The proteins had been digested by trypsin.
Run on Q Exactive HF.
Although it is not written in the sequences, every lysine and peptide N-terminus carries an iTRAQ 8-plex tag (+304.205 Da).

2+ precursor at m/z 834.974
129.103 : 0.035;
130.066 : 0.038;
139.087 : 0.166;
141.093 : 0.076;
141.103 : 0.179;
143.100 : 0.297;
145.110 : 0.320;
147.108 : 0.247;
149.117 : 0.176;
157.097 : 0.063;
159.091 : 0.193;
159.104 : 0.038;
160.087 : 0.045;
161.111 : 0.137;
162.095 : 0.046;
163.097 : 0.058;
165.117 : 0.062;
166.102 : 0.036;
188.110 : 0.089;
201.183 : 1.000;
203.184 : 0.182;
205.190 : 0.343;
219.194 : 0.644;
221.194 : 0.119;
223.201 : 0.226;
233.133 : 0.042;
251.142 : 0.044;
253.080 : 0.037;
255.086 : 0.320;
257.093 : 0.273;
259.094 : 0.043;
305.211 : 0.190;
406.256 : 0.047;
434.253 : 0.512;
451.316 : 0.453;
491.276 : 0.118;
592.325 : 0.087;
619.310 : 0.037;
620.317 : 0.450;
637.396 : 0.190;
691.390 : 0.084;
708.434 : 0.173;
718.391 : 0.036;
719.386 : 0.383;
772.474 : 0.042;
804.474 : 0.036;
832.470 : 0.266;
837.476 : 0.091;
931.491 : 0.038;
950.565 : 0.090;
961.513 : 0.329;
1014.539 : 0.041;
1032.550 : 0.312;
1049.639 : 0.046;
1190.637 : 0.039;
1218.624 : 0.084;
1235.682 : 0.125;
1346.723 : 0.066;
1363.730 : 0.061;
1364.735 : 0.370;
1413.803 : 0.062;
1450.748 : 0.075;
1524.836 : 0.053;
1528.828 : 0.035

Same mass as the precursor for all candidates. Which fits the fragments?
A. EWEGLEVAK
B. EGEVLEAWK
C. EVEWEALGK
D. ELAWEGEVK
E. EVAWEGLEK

Answer: B
Series b and y, matched ions: 4 for A, 14 for B, 4 for C, 4 for D and 4 for E.

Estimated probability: 0.99
Peak assignments: 159.091 = Imm-W | 305.211 = cleaved tag | 406.256 = a(1) | 434.253 = b(1) | 451.316 = y(1) | 491.276 = b(2) | 592.325 = a(3) | 620.317 = b(3) | 637.396 = y(2) | 691.390 = a(4) | 708.434 = y(3) | 719.386 = b(4) | 804.474 = a(5) | 832.470 = b(5) | 837.476 = y(4) | 950.565 = y(5) | 961.513 = b(6) | 1014.539 = b(7)-H2O | 1032.550 = b(7) | 1190.637 = a(8) | 1218.624 = b(8) | 1235.682 = y(8)